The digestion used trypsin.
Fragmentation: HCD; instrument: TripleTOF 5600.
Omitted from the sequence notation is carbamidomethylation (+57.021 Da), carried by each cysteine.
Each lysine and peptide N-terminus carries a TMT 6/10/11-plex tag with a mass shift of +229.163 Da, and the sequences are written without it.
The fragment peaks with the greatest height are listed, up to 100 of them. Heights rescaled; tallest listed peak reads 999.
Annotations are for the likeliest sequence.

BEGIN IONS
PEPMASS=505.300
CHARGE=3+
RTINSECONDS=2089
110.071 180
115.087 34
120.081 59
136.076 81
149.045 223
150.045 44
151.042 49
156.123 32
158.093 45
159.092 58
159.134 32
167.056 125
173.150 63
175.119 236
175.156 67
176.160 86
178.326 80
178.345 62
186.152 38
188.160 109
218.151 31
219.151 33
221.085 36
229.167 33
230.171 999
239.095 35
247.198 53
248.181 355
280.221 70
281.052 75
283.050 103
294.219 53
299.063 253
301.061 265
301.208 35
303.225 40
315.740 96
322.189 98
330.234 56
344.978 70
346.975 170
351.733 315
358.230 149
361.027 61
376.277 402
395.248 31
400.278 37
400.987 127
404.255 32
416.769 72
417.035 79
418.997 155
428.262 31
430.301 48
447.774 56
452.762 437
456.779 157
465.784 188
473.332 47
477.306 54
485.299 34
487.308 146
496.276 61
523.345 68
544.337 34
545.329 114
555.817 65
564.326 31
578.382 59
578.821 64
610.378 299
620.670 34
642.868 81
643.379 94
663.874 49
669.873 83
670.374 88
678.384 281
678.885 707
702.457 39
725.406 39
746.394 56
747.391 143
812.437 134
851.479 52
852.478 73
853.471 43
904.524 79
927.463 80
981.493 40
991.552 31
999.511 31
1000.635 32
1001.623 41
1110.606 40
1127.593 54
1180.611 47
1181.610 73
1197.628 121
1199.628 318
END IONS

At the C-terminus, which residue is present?
Lysine (K)

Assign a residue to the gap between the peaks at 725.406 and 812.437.
Spacing 87.031 -> serine (S), residue mass 87.032.

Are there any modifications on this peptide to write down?
No, nothing to report.

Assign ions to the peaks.
mz,ion
376.277,y1 +K
523.345,y2 +F
610.378,y3 +S
725.406,y4 +D
812.437,y5 +S
927.463,y6 +D
294.219,b1++ +K
702.457,b2 +D
351.733,b2++
395.248,b3++ +S
904.524,b4 +D
452.762,b4++
991.552,b5 +S
496.276,b5++
120.081,immonium F
230.171,cleaved tag

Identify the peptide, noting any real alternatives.
  KDSDSFK: 99%

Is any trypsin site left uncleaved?
Missed cleavage count: 1; located after K1.